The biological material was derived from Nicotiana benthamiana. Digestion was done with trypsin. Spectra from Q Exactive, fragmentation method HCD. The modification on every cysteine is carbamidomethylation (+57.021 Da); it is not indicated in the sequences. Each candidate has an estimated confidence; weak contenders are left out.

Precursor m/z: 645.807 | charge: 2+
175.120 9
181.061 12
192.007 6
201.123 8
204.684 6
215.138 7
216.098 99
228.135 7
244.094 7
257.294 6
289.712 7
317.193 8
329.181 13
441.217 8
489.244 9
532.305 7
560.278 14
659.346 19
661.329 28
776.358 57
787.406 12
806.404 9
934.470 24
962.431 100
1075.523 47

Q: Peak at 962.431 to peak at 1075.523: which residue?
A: Difference 113.092, in line with leucine or isoleucine (L/I) (residue mass 113.084).

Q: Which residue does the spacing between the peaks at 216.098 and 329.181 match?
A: Observed difference: 113.083. Matching residue: leucine or isoleucine (L/I). Residue mass: 113.084.

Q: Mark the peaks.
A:
175.12,y1 +R
489.24,y4 +GQE
560.28,y5 +A
661.33,y6 +T
776.36,y7 +D
962.43,y8 +W
1075.52,y9 +I
216.10,b2 +SQ
329.18,b3 +I

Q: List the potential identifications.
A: SQIWDTAGQER
Posterior probability: 99%

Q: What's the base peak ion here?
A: Peak m/z 962.431 -> y8: the last 8 residues (WDTAGQER), charge 1+.

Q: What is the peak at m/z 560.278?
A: m/z 560.278 is identified as y5, representing the last 5 residues (AGQER), charge 1+.

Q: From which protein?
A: Ras-related protein RABA2a-like (LOC104215946, A0A1U7VPB0, Nicotiana sylvestris), residues 63 to 73.

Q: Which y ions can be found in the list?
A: y1, y4, y5, y6, y7, y8 and y9.